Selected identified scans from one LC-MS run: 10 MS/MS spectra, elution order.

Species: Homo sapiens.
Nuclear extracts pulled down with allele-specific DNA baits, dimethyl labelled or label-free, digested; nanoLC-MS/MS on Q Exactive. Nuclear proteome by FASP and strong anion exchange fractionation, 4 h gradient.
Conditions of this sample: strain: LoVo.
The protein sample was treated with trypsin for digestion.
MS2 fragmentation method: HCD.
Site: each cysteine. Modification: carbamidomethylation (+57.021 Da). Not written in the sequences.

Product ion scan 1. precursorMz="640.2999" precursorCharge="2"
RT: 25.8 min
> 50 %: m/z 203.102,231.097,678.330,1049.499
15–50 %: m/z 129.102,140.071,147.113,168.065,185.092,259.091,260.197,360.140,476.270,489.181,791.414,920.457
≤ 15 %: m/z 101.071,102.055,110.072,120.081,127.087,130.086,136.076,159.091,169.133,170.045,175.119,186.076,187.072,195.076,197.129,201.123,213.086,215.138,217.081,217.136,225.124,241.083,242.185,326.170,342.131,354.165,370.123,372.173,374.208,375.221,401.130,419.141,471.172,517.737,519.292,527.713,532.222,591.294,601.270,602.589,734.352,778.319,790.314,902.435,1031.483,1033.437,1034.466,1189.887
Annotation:
102.06	immonium E
129.10	y1-18
130.09	y1-17
147.11	y1
201.12	internal IS
203.10	a2
213.09	b2-18
217.08	internal DT
231.10	b2
241.08	internal EE-18
242.19	y2-18
259.09	internal EE
260.20	y2
342.13	b3-18
354.17	internal EEI-18
360.14	b3
372.17	internal EEI
375.22	y3
419.14	internal SDTD
471.17	b4-18
476.27	y4
489.18	b4
591.29	y5
678.33	y6
791.41	y7
920.46	y8
1031.48	y9-18
1049.50	y9
Suggested sequence: TEEEISDTDLK
Confidence: very high, 99%

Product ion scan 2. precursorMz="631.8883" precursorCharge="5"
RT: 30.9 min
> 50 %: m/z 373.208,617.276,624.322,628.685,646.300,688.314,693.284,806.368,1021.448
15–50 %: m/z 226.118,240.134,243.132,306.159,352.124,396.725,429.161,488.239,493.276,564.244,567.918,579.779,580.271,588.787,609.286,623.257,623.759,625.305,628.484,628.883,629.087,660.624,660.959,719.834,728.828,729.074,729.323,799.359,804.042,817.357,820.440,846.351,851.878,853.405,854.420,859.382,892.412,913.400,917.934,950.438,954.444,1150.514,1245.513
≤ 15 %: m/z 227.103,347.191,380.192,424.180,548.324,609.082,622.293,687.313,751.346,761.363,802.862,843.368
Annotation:
226.12	b2-18
227.10	b2-17
306.16	y2
564.24	y4
579.78	y9-18^2+
580.27	y9-17^2+
588.79	y9^2+
628.48	precursor-17^5+
628.69	precursor-17^5+ iso1
628.88	precursor-17^5+ iso2
629.09	precursor-17^5+ iso3
646.30	y10^2+
660.62	b17^3+
660.96	b17^3+ iso1
693.28	y5
719.83	y11^2+
729.32	b12-18^2+
806.37	y6
846.35	b7
859.38	b15^2+
Suggested sequence: DKDDKEDEKEKDAGNFDQNKLEEEMR
Confidence: high, 90%

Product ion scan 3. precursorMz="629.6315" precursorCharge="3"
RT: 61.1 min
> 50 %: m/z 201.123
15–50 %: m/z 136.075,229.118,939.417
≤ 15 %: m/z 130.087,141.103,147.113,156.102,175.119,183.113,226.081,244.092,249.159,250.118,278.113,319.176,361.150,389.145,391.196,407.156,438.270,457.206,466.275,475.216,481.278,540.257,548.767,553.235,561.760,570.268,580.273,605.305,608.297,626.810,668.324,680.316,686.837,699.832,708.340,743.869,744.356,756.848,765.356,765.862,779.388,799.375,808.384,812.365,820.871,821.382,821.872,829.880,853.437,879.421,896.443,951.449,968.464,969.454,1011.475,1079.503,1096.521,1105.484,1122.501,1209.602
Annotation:
130.09	y1-17
136.08	immonium Y
147.11	y1
389.15	internal ENY-18
391.20	internal NYI
407.16	internal ENY
438.27	y3
540.26	y9-17^2+
548.77	y9^2+
605.31	y10^2+
668.32	y5
686.84	y11^2+
743.87	y12^2+
779.39	y6-17
799.38	y13-18^2+
808.38	y13^2+
853.44	y7
951.45	y8-17
968.46	y8
1079.50	y9-17
1096.52	y9
1209.60	y10
Suggested sequence: (+43.01)-DIENYIQDGKDDYKK
Confidence: very high, 99%

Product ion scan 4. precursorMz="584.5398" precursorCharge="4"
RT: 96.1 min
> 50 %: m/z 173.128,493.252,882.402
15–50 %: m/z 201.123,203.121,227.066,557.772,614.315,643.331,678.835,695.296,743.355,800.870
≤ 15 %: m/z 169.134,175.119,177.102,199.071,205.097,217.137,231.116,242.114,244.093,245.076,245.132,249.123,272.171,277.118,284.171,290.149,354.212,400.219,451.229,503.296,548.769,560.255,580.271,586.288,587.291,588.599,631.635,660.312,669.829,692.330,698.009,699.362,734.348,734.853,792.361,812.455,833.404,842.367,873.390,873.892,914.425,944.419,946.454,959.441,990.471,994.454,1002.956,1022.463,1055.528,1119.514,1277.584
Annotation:
173.13	internal LS-28
175.12	y1
201.12	internal LS
227.07	internal DE-18
245.08	internal DE
400.22	y6^2+
493.25	y8^2+
548.77	y9-18^2+
557.77	y9^2+
588.60	y14^3+
614.32	y10^2+
643.33	y5
660.31	y16^3+
669.83	y11-18^2+
678.84	y11^2+
698.01	y17^3+
734.35	y12-18^2+
734.85	y12-18^2+ iso1
743.36	y12^2+
792.36	y13-17^2+
800.87	y13^2+
833.40	b7-17
873.39	y14-18^2+
873.89	y14-17^2+
882.40	y14^2+
946.45	y15^2+
Suggested sequence: (+43.01)-SILSKYDEELEGERPHSFR
Confidence: very high, 99%

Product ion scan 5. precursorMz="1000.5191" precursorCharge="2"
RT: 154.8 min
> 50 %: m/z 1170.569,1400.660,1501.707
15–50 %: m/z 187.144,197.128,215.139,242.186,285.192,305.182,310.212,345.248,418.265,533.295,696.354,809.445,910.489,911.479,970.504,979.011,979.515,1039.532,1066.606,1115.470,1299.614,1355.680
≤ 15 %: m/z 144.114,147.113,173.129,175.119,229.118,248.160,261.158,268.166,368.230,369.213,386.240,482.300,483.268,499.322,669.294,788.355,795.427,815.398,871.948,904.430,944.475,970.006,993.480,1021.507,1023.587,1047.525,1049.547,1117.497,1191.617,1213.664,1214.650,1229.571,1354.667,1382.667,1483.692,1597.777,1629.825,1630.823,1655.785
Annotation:
147.11	y1
187.14	a2
197.13	b2-18
215.14	b2
229.12	internal DL
248.16	y2
285.19	internal LK(+43.01)
305.18	y3
310.21	b3-18
368.23	internal TLK(+43.01)-18
386.24	internal TLK(+43.01)
418.27	y4
482.30	b4-17
499.32	b4
533.30	y5
696.35	y6
809.45	y7
910.49	y8
944.48	b8-17
1039.53	y9
1170.57	y10
1299.61	y11
1400.66	y12
1483.69	y13-18
1501.71	y13
1655.79	y14-17
Suggested sequence: LTLK(+43.01)TTEMETIYDLGTK
Confidence: high, 90%
Runners-up: (+43.01)-LTLKTTEMETIYDLGTK (very low, 5%)
Localization is not certain.

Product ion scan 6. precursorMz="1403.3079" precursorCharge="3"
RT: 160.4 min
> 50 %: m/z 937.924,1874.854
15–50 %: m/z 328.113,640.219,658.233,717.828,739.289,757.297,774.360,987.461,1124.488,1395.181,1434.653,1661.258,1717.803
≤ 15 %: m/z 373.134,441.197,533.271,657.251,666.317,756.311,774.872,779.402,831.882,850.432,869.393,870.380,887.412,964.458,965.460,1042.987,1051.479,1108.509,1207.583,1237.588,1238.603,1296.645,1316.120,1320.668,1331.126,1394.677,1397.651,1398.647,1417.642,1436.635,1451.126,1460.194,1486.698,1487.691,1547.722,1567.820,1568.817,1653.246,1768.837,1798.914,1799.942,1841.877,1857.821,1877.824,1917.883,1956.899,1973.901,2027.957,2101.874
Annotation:
328.11	internal PDD
373.13	b3
441.20	internal PDDL
657.25	b6-18
658.23	b6-17
717.83	y12^2+
756.31	b7-18
757.30	b7-17
774.36	y13^2+
831.88	y14^2+
869.39	b8-18
870.38	b8-17
887.41	b8
937.92	y16^2+
964.46	y8
987.46	y17^2+
1042.99	y18-17^2+
1051.48	y18^2+
1124.49	y9
1316.12	y23^2+
1397.65	precursor-17^3+
1417.64	y12-17
1434.65	y12
1547.72	y13
1661.26	y29^2+
1717.80	y30^2+
1857.82	y16-17
1874.85	y16
1956.90	y17-17
1973.90	y17
Suggested sequence: QDESNTVICQDSTVTSDLLQVPDDLPNVCEEKNETSK
Confidence: high, 90%
Probably mixed in: VDTVNHLADELINSGHSDAATIAEWK (2+, m/z 1403.69): y4 533.27, b6 666.32, b7 779.40, y14 1486.70, b18 1917.88, y19 2027.96

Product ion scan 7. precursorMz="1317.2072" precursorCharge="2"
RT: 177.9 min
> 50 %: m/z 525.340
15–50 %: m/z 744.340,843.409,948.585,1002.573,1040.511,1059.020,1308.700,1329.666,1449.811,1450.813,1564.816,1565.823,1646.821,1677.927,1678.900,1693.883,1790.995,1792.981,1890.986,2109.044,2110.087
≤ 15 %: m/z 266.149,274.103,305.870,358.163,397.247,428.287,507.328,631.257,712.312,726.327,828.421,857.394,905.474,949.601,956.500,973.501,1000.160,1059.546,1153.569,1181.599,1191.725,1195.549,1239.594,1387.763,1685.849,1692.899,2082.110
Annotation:
266.15	internal PPA
274.10	b3
358.16	internal IED
428.29	y4
525.34	y5
631.26	b6
726.33	b7-18
744.34	b7
843.41	b8
948.59	y9
956.50	b9
1191.73	y11
1308.70	precursor-17^2+
1449.81	y13
1450.81	y13 iso1
1564.82	y14
1565.82	y14 iso1
1677.93	y15
1685.85	b15
1791.00	y16
2109.04	b19
Suggested sequence: GSEIEDLVLLDEESRPVNLPPALK
Confidence: high, 90%

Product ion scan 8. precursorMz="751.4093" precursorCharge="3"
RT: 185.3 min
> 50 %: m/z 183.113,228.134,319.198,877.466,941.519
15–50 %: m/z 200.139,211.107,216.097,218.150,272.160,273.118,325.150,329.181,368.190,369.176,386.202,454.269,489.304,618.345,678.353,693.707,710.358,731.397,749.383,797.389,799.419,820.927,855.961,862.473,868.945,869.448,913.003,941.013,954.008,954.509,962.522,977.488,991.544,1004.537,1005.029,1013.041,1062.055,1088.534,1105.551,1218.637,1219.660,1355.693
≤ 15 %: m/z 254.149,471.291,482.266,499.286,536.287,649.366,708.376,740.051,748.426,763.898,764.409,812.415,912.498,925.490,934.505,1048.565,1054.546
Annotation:
200.14	a2
211.11	b2-17
216.10	internal NT
218.15	y2
228.13	b2
254.15	internal TGI-18
272.16	internal TGI
273.12	internal NTG
319.20	y3
329.18	b3
368.19	b4-18
369.18	b4-17
386.20	b4
471.29	y5-18
482.27	b5-17
489.30	y5
499.29	b5
618.35	y6
678.35	y12^2+
749.38	y7
763.90	y13^2+
812.42	y14-17^2+
820.93	y14^2+
862.47	y8
868.95	y15-17^2+
869.45	y15-17^2+ iso1
877.47	y15^2+
925.49	y16-17^2+
954.01	y17-17^2+
954.51	y17-17^2+ iso1
962.52	y17^2+
977.49	y9
1004.54	y18-17^2+
1013.04	y18^2+
1088.53	y10-17
1105.55	y10
1218.64	y11
1355.69	y12
Suggested sequence: LNTGILNK(+43.01)HLQDLMEGLTAK
Confidence: very high, 99%

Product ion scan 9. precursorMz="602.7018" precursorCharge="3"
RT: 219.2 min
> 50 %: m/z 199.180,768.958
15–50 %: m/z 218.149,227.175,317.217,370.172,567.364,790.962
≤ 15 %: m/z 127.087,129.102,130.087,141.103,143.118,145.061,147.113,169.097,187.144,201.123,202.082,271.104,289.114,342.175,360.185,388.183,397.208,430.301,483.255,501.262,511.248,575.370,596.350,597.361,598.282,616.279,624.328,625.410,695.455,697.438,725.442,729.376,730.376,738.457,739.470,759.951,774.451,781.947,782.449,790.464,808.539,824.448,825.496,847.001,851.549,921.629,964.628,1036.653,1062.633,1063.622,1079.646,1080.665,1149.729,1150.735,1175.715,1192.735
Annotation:
129.10	a1
130.09	y1-17
147.11	y1
201.12	y2-17
202.08	internal SGG
218.15	y2
289.11	internal SGGS
317.22	y3
430.30	y4
567.36	y5
575.37	y10^2+
695.46	y6
725.44	y14^2+
759.95	y15-18^2+
768.96	y15^2+
808.54	y7
825.50	y16^2+
921.63	y8
1036.65	y9
1149.73	y10
1150.74	y10 iso1
Suggested sequence: (+43.01)-LLSGGSVLDIIKHIVAK
Confidence: very high, 99%

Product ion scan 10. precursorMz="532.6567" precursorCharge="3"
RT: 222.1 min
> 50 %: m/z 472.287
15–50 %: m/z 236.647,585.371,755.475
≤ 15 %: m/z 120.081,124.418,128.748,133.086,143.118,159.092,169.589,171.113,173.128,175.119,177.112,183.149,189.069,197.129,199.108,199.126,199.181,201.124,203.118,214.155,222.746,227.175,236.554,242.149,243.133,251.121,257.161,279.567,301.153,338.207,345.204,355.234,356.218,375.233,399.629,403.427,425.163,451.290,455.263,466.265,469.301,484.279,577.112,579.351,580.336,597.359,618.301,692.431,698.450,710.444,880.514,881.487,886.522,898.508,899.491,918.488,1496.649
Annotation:
143.12	internal GI-28
171.11	internal GI
173.13	internal TV-28
175.12	y1
189.07	internal MG
199.11	internal PT
199.18	internal LL-28
201.12	internal TV
214.16	a2
227.18	internal LL
236.65	y4^2+
242.15	b2
243.13	internal LE
257.16	y2-17
338.21	b3-17
355.23	b3
356.22	internal LLE
375.23	y3
451.29	b4-17
455.26	y4-17
469.30	internal LLLE
472.29	y4
579.35	b5-18
580.34	b5-17
585.37	y5
597.36	b5
692.43	b6-18
698.45	y6
710.44	b6
755.48	y7
881.49	b8-17
886.52	y8
898.51	b8
Suggested sequence: QLLLELMGILPTVR
Confidence: very high, 99%